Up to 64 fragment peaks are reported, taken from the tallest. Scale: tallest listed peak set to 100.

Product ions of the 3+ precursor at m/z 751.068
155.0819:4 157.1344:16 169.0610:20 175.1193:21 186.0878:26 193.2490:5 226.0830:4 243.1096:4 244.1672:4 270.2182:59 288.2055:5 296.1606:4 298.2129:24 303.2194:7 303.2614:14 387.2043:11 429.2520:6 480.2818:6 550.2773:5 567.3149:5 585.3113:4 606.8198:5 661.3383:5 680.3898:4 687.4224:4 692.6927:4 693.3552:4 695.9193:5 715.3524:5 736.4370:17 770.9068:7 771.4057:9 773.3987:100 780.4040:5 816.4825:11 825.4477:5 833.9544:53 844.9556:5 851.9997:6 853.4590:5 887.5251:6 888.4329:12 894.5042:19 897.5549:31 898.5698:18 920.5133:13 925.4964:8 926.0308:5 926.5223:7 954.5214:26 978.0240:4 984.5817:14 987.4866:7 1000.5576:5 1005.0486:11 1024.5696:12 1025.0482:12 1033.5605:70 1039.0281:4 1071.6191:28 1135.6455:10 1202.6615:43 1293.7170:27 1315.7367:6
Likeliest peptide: GQGTGK[Propionyl]PREK[Propionyl]LVDPQEMLR (prob. 0.90)
Modified residues: propionylation on K6 and propionylation on K10 | Chemical formula: C96H163N29O31S | Calculated mass: 2250.1791 Da | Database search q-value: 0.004 | Stretches of unproven order: G1-Q2, G5-K6, P7-L11, P14-M17
Ion assignments:
155.0819 4 ?
157.1344 16 ?
169.0610 20 b2-NH3
175.1193 21 y1
186.0878 26 b2
193.2490 5 ?
226.0830 4 b3-NH3
243.1096 4 b3
244.1672 4 ?
270.2182 59 int. K[Propionyl]L-CO
288.2055 5 y2
296.1606 4 ?
298.2129 24 int. K[Propionyl]L
303.2194 7 ?
303.2614 14 ?
387.2043 11 y6(2+)
429.2520 6 ?
480.2818 6 ?
550.2773 5 ?
567.3149 5 b10-H2O(2+)
585.3113 4 ?
606.8198 5 ?
661.3383 5 ?
680.3898 4 ?
687.4224 4 ?
692.6927 4 ?
693.3552 4 ?
695.9193 5 ?
715.3524 5 ?
736.4370 17 ?
770.9068 7 ?
771.4057 9 ?
773.3987 100 y6
780.4040 5 ?
816.4825 11 ?
825.4477 5 y13-NH3(2+)
833.9544 53 y13(2+)
844.9556 5 ?
851.9997 6 ?
853.4590 5 ?
887.5251 6 ?
888.4329 12 y7
894.5042 19 ?
897.5549 31 ?
898.5698 18 ?
920.5133 13 ?
925.4964 8 ?
926.0308 5 ?
926.5223 7 ?
954.5214 26 y15(2+)
978.0240 4 ?
984.5817 14 ?
987.4866 7 y8
1000.5576 5 ?
1005.0486 11 y16(2+)
1024.5696 12 ?
1025.0482 12 y17-NH3(2+)
1033.5605 70 y17(2+)
1039.0281 4 ?
1071.6191 28 ?
1135.6455 10 ?
1202.6615 43 ?
1293.7170 27 ?
1315.7367 6 ?

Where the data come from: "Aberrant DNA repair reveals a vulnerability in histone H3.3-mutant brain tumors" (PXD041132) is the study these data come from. Sample from Homo sapiens. Sample details: strain: U2OS; material: cells (histone gel bands from total extract). Peptides were generated by digestion with trypsin. Instrument: Q Exactive HF (fragmentation by HCD).